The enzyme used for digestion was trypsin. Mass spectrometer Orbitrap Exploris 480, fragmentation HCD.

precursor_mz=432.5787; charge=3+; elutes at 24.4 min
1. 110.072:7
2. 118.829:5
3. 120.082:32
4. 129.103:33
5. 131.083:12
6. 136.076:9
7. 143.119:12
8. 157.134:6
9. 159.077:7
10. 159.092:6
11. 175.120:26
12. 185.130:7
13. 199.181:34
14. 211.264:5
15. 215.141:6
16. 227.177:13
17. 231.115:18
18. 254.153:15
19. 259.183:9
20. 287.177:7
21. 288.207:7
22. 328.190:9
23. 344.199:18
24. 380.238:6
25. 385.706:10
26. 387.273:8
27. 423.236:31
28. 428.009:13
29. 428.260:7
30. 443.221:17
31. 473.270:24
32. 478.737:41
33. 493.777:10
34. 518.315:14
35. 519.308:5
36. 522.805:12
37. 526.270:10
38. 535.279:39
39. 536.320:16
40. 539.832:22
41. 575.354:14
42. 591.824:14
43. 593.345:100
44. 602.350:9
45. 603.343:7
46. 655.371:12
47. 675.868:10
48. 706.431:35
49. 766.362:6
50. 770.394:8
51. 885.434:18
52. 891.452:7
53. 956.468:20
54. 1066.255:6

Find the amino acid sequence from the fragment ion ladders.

The precursor, m/z 432.5787 with charge state 3+, has neutral mass 1294.714 Da.

y ions: C-terminus first, starting mass water plus a proton (19.018):
y1 175.120: +156.102 = R
y2 288.207: +113.087 = L/I
y3 387.273: +99.066 = V
y4 518.315: +131.042 = M
y5 655.371: +137.056 = H
y6 770.394: +115.023 = D
y7 885.434: +115.040 = D
y8 956.468: +71.034 = A
From the last y ion up to MH+: 339.25 = a gap (residues unknown)

The steps fix [339.25]ADDHMVLR, where a mass stands for residues that they leave open. Each L may be isoleucine.

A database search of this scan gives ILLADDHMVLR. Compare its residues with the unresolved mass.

339.25 Da is ILL, whose residues add up to 339.252.
Its calculated mass is 1294.707 Da, and the precursor gives 1294.714.

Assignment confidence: 99%
Identified fragments:
* 110.072 = imm. H
* 175.120 = y1
* 199.181 = a2
* 227.177 = b2
* 288.207 = y2
* 328.190 = y5^2
* 344.199 = internal MVL
* 385.706 = y6^2
* 387.273 = y3
* 443.221 = y7^2
* 478.737 = y8^2
* 518.315 = y4
* 526.270 = y9-H2O^2
* 535.279 = y9^2
* 591.824 = y10^2
* 655.371 = y5
* 770.394 = y6
* 885.434 = y7
* 891.452 = b8-H2O
* 956.468 = y8
Likely also present: GTLGIFTR (2+, m/z 432.75): b2 159.077, y3 423.236, y4 536.320, y5 593.345, y6 706.431